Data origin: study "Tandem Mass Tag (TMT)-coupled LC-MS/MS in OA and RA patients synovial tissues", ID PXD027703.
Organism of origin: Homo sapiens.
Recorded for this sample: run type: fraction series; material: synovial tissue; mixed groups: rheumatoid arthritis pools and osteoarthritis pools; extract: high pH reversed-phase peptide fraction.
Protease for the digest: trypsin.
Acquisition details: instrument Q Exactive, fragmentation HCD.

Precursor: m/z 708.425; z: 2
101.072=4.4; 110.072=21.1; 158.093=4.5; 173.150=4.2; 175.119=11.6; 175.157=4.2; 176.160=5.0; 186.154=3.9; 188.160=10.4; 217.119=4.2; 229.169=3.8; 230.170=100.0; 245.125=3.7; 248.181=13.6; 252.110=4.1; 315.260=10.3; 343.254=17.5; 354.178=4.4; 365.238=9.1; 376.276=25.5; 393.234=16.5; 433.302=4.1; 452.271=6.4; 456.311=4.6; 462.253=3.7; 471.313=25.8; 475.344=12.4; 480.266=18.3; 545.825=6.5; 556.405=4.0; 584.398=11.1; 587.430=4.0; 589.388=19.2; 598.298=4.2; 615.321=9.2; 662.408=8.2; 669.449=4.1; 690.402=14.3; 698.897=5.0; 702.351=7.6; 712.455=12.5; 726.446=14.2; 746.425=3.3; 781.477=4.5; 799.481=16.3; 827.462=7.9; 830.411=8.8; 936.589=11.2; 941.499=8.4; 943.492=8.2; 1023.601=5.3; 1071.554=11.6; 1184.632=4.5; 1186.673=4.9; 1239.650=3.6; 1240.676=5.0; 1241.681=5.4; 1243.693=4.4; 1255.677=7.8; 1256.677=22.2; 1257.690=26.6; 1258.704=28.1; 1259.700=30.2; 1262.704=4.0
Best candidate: (+229.16)-YSPLHNVK(+229.16) [almost certain]
Modified residues: a TMT 6/10/11-plex tag on the N-terminus and a TMT 6/10/11-plex tag on K8 | Calculated mass: 1414.8338 Da | Matched intensity: 42% | Cleavages seen: 6 of 7 | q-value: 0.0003 | Source protein: Prolyl endopeptidase (PREP, P48147) | Residues: 614-621 | Species: Homo sapiens | Measured neutral mass: 1414.835 Da
Peaks accounted for:
101.072=4.4 (none); 110.072=21.1 (immonium H); 158.093=4.5 (none); 173.150=4.2 (none); 175.119=11.6 (none); 175.157=4.2 (none); 176.160=5.0 (none); 186.154=3.9 (none); 188.160=10.4 (none); 217.119=4.2 (none); 229.169=3.8 (none); 230.170=100.0 (cleaved tag); 245.125=3.7 (none); 248.181=13.6 (none); 252.110=4.1 (none); 315.260=10.3 (none); 343.254=17.5 (none); 354.178=4.4 (none); 365.238=9.1 (a1); 376.276=25.5 (y1); 393.234=16.5 (b1); 433.302=4.1 (none); 452.271=6.4 (a2); 456.311=4.6 (none); 462.253=3.7 (b2-H2O); 471.313=25.8 (none); 475.344=12.4 (y2); 480.266=18.3 (b2); 545.825=6.5 (none); 556.405=4.0 (none); 584.398=11.1 (none); 587.430=4.0 (none); 589.388=19.2 (y3); 598.298=4.2 (none); 615.321=9.2 (none); 662.408=8.2 (a4); 669.449=4.1 (none); 690.402=14.3 (b4); 698.897=5.0 (none); 702.351=7.6 (none); 712.455=12.5 (none); 726.446=14.2 (y4); 746.425=3.3 (none); 781.477=4.5 (none); 799.481=16.3 (none); 827.462=7.9 (b5); 830.411=8.8 (none); 936.589=11.2 (y6); 941.499=8.4 (b6); 943.492=8.2 (none); 1023.601=5.3 (none); 1071.554=11.6 (none); 1184.632=4.5 (none); 1186.673=4.9 (none); 1239.650=3.6 (none); 1240.676=5.0 (none); 1241.681=5.4 (none); 1243.693=4.4 (none); 1255.677=7.8 (none); 1256.677=22.2 (none); 1257.690=26.6 (none); 1258.704=28.1 (none); 1259.700=30.2 (none); 1262.704=4.0 (none)